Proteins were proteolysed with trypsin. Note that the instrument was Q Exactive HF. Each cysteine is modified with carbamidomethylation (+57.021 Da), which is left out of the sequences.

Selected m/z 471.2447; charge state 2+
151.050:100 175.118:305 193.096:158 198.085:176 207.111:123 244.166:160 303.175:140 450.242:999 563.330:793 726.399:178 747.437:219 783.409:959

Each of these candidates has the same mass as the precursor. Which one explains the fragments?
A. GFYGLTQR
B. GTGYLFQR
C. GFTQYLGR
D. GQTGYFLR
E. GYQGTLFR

Option B. Series b and y, matched ions: 2 for A, 6 for B, 1 for C, 1 for D and 1 for E.

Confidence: secure, 99%
Assigned peaks: 450.242 -> y3+, 783.409 -> y6+, 563.330 -> y4+, 175.118 -> y1+, 726.399 -> y5+, 198.085 -> b3-H2O+, 303.175 -> y2+